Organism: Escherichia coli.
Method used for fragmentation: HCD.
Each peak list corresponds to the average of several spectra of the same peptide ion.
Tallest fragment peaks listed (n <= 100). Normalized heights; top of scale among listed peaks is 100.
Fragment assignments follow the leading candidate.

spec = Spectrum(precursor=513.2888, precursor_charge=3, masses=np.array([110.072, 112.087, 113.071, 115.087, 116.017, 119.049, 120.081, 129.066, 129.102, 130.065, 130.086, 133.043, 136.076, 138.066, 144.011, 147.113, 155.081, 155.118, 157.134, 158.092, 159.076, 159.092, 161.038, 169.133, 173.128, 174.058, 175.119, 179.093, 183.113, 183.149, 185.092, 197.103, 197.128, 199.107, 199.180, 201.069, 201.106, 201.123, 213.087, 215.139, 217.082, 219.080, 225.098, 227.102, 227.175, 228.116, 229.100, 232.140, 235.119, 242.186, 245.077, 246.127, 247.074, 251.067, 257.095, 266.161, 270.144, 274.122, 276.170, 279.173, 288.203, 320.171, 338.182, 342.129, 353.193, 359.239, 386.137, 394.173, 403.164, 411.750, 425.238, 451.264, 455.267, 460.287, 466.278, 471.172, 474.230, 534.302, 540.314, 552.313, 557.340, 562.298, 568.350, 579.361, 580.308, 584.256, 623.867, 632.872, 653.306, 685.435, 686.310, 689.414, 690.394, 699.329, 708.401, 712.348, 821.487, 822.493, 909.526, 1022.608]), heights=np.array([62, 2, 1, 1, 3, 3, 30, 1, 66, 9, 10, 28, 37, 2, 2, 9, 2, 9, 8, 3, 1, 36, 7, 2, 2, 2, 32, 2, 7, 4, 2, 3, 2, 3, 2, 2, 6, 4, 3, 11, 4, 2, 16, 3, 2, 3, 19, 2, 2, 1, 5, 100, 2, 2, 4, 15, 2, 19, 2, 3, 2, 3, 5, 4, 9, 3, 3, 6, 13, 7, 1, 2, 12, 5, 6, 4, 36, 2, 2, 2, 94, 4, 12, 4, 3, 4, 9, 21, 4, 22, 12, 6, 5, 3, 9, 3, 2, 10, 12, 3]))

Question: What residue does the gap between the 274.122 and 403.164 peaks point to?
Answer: The observed gap, 129.042, agrees with the residue mass of glutamate (E), 129.043.

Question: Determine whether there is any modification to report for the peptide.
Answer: Yes. To report: carbamidomethylation on C1.

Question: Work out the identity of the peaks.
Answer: immonium H (110.072), immonium R-NH3 (112.087), a1 (133.043), y1-NH3 (158.092), int(LS-CO) (173.128), y1 (175.119), int(LS-H2O) (183.113), int(SH-CO) (197.103), int(PT) (199.107), int(LL-CO) (199.180), int(LS) (201.123), int(SH) (225.098), int(LL) (227.175), a2 (246.127), int(HK) (266.161), int(PTA) (270.144), b2 (274.122), y5 2+ (279.173), y2 (288.203), int(LSH-H2O) (320.171), int(LSH) (338.182), int(SHK) (353.193), y3 (359.239), b3 (403.164), y7 2+ (411.750), int(LLSH) (451.264), y8 2+ (455.267), y4 (460.287), int(LSHK) (466.278), y5-NH3 (540.314), y5 (557.340), y10 2+ (568.350), y11-H2O 2+ (623.867), y11 2+ (632.872), y6 (685.435), y12 2+ (689.414), y7 (822.493), y8 (909.526), y9 (1022.608)

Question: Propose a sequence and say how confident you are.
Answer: C[Carbamidomethyl]LELLSHKPTAIR (very high)

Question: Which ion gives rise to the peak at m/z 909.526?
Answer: The peak at m/z 909.526 is the ion y8, which here means the last 8 residues (SHKPTAIR), charge 1+.

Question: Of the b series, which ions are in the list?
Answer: b2 and b3.

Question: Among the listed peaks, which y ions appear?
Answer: y1, y2, y3, y4, y5, y6, y7, y8, y9, y10, y11 and y12.

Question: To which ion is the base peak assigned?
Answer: The peak at m/z 246.127 is a2: the first 2 residues (CL), charge 1+, minus CO.